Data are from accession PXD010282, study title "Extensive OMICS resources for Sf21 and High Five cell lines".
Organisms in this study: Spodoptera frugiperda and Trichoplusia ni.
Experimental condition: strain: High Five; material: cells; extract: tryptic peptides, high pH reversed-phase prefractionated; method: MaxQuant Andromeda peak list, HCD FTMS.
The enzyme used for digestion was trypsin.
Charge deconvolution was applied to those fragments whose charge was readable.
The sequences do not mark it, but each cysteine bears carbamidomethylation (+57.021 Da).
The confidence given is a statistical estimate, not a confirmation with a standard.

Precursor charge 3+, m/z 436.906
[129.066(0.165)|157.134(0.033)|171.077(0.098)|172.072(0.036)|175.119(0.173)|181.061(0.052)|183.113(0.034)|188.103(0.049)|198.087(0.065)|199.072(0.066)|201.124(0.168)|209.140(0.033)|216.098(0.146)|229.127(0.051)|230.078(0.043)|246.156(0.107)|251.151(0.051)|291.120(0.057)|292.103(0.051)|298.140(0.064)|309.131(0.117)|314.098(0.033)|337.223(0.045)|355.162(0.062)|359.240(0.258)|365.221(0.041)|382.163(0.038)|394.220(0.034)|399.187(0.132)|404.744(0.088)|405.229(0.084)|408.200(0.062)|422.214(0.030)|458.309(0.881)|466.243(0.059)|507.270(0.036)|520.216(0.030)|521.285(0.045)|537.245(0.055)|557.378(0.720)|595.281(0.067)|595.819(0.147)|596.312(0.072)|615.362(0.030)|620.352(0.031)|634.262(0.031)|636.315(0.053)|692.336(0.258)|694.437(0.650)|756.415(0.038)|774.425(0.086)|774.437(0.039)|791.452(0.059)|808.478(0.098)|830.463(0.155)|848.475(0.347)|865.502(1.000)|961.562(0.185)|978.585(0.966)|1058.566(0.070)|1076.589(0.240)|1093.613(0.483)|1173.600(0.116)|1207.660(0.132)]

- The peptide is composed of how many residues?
  Number of residues: 12.

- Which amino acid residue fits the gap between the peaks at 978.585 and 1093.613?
  With a residue mass of 115.027, asparagine (N) with deamidation matches the gap of 115.028.

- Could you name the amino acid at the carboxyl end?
  It is arginine (R).

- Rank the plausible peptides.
  #1 TNN(deam)LGNHVVIAR	very high

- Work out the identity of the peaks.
  865.502 -> y8, 978.585 -> y9, 458.309 -> y4, 557.378 -> y5, 694.437 -> y6, 1093.613 -> y10, 848.475 -> y8-NH3, 359.240 -> y3, 1076.589 -> y10-NH3, 961.562 -> y9-NH3, 175.119 -> y1, 595.819 -> y11-NH3++, 216.098 -> b2, 1207.660 -> y11, 309.131 -> int(GNH), 246.156 -> y2, 808.478 -> y7, 404.744 -> y7++, 199.072 -> b2-NH3, 198.087 -> b2-H2O, 408.200 -> int(GNHV), 791.452 -> y7-NH3, 229.127 -> y2-NH3, 188.103 -> a2, 230.078 -> int(NN(deam)), 172.072 -> int(GN), 314.098 -> b3-NH3, 422.214 -> int(LGNH)

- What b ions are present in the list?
  b2.

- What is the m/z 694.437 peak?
  The peak at m/z 694.437 is assigned to y6, which represents the last 6 residues (HVVIAR), charge 1+.